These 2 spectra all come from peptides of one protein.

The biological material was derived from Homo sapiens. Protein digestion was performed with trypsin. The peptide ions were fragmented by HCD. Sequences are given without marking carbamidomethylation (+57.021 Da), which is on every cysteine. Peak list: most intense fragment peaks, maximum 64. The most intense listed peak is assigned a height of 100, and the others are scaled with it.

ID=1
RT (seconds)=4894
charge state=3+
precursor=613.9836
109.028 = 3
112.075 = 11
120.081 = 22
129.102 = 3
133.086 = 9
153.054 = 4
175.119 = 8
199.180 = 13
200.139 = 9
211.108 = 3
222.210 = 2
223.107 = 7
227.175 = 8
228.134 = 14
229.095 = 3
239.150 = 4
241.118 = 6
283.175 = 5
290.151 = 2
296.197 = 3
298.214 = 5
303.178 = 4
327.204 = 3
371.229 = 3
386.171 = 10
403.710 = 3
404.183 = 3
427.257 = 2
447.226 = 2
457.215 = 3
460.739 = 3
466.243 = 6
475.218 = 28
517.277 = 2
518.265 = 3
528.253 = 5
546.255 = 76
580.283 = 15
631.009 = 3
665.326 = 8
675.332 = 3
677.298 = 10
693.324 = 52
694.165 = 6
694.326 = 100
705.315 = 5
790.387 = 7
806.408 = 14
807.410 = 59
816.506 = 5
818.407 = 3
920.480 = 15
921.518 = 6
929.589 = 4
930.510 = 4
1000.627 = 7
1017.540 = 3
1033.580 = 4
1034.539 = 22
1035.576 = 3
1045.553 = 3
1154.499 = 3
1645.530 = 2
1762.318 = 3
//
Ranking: {"(ac)-PTYAAFINLLNNYQR": 0.99}
Peak identities: 175.12 (y1+) | 303.18 (y2+) | 466.24 (y3+) | 580.28 (y4+) | 694.33 (y5+) | 807.41 (y6+) | 1034.54 (y8+) | 241.12 (b2+) | 404.18 (b3+) | 475.22 (b4+) | 546.26 (b5+) | 693.32 (b6+) | 806.41 (b7+) | 677.30 (y5-NH3+) | 790.39 (y6-NH3+) | 223.11 (b2-H2O+) | 386.17 (b3-H2O+) | 112.08 (a1+) | 447.23 (a4+) | 518.27 (a5+) | 665.33 (a6+) | 199.18 (int(LL-CO)) | 200.14 (int(IN-CO)) | 227.18 (int(LL)) | 228.13 (int(IN)) | 229.10 (int(NN)) | 290.15 (int(AAF)) | 120.08 (imm. F)

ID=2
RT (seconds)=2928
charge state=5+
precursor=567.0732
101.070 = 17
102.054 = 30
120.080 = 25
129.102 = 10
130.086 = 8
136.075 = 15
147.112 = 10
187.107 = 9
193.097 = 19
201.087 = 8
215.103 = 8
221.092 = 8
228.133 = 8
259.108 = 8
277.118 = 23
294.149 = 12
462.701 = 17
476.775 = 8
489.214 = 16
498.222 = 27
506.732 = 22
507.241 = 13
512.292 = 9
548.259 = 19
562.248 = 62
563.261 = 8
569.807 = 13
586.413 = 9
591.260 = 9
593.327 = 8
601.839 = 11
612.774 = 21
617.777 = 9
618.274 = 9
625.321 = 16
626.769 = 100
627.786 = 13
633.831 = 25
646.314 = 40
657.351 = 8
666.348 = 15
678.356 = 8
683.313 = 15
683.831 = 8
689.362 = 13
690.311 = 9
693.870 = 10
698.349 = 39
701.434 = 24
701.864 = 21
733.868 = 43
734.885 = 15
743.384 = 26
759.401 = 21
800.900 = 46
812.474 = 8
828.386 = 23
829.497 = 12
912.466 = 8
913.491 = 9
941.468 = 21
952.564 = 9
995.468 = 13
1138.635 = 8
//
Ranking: {"ATGHGEHFSAQELAEQDAFLREIM(ox)K": 0.99}
Peak identities: 147.11 (y1+) | 294.15 (y2+) | 476.78 (y7++) | 512.29 (y8++) | 569.81 (y9++) | 633.83 (y10++) | 698.35 (y11++) | 733.87 (y12++) | 277.12 (b6++) | 462.70 (b9++) | 498.22 (b10++) | 562.25 (b11++) | 626.77 (b12++) | 683.31 (b13++) | 129.10 (y1-H2O+) | 130.09 (y1-NH3+) | 625.32 (y10-NH3++) | 666.35 (y11-CH4SO++) | 489.21 (b10-H2O++) | 617.78 (b12-H2O++) | 201.09 (int(AE)) | 101.07 (imm. Q) | 102.05 (imm. E) | 120.08 (imm. F) | 618.27 (b12-H2O++ isotope)

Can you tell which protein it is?
Uridylate-specific endoribonuclease (ENDOU, P21128).

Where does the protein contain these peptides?
PTYAAFINLLNNYQR (197-211), ATGHGEHFSAQELAEQDAFLREIMK (212-236).

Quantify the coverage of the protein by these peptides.
They account for 40 of the protein's 410 residues (10%).